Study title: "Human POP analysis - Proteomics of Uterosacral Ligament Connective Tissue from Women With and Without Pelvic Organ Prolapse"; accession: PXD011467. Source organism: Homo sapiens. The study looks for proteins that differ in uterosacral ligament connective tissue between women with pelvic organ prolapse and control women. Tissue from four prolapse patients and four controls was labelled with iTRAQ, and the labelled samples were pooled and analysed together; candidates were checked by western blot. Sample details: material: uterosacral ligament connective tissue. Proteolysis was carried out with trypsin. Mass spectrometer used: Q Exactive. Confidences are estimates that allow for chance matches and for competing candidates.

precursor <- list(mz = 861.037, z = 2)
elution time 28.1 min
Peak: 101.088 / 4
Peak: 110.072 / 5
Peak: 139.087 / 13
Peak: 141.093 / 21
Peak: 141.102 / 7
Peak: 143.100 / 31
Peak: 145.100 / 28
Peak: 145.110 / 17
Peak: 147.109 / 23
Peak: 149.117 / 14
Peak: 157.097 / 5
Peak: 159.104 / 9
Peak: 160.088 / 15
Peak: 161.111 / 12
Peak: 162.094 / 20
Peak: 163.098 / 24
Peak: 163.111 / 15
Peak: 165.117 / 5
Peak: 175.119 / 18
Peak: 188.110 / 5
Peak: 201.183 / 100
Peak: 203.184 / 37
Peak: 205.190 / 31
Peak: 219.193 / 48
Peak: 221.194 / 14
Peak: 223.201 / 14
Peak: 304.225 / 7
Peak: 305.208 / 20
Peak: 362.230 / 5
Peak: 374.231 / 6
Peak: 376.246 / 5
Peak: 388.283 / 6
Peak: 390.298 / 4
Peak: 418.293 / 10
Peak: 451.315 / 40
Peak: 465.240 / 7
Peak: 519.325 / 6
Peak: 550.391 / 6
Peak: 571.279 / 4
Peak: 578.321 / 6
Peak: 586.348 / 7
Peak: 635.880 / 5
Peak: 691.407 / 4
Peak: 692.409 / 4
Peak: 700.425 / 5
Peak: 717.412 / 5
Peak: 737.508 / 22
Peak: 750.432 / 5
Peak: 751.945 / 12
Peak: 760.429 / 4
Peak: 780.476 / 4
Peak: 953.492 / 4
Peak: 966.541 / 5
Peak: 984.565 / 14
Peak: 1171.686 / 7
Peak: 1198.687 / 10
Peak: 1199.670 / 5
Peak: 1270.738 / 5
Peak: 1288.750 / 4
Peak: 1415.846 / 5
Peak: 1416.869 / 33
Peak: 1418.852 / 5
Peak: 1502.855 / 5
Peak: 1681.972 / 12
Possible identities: {"(itraq8)-K(itraq8)GFTEVK(itraq8)": "90%"}
Theoretical neutral mass: 1720.0651 Da
Matched intensity: 16%
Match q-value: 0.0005
Taxon: Homo sapiens
Stretches of unproven order: G2-F3, T4-E5
Fragment annotation: y1 451.32, b1 737.51, intact tag 305.21, y6 984.57, b5++ 586.35, b5 1171.69, y2 550.39, y6-H2O 966.54, b6 1270.74, b6++ 635.88, y4 780.48